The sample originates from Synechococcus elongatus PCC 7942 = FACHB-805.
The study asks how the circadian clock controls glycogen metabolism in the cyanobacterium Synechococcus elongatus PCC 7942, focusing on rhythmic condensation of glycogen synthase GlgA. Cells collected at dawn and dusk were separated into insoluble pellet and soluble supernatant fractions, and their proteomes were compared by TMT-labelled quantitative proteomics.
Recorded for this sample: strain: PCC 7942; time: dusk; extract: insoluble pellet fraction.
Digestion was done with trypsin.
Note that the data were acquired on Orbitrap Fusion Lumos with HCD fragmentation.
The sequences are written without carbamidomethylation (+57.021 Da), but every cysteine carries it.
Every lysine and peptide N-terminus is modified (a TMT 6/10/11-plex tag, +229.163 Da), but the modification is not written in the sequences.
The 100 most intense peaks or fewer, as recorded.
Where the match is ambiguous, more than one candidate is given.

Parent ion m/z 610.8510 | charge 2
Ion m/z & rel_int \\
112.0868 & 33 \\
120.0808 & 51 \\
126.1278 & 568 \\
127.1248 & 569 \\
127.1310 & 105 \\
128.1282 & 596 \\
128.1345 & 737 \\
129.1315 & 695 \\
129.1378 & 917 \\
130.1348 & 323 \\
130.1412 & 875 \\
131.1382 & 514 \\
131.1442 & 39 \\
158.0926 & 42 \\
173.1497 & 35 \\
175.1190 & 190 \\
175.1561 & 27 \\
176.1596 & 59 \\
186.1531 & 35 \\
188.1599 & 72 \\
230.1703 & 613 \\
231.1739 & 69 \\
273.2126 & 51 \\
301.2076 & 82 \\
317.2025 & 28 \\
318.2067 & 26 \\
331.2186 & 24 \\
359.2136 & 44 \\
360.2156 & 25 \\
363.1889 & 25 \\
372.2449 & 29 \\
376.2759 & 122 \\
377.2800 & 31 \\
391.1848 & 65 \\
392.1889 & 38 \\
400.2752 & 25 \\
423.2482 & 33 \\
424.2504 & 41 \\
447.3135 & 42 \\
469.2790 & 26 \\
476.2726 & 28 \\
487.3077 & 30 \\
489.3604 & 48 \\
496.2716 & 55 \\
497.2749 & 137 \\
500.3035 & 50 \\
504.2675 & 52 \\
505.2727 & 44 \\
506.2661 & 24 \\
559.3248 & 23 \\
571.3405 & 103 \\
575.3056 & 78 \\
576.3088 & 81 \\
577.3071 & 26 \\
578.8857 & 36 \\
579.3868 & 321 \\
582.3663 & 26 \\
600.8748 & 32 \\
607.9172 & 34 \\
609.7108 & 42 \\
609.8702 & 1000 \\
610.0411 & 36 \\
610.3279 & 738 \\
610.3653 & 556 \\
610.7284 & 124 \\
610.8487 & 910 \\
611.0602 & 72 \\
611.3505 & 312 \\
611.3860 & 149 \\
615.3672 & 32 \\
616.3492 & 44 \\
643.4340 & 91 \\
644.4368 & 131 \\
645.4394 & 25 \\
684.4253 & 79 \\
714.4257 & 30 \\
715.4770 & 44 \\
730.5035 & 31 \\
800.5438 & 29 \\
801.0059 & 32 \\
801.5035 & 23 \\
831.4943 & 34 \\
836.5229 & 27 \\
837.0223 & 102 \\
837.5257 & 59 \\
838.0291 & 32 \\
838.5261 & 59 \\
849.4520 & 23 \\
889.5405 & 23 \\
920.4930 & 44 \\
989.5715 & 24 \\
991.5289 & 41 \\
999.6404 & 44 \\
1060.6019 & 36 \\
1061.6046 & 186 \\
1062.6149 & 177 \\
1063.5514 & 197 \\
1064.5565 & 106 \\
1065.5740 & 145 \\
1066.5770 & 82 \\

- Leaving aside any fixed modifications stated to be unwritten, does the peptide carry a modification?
  Negative.

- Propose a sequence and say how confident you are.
  AAQAIFSQR
Confidence: 0.99

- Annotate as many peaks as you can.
  imm(R-NH3) (112.09) | imm(F) (120.08) | tag reporter (126.13) | tag reporter (127.12) | tag reporter (127.13) | tag reporter (128.13) | tag reporter (128.13) | tag reporter (129.13) | tag reporter (129.14) | tag reporter (130.13) | tag reporter (130.14) | tag reporter (131.14) | tag reporter (131.14) | y1-NH3 (158.09) | y1 (175.12) | whole tag (230.17) | whole tag M+1 (231.17) | a1 (273.21) | b1 (301.21) | b2 (372.24) | b3 (500.30) | b4 (571.34) | precursor 2+ (610.85) | precursor 2+ M+1 (611.35) | b5 (684.43) | b6 (831.49) | y7 (849.45) | y8 (920.49)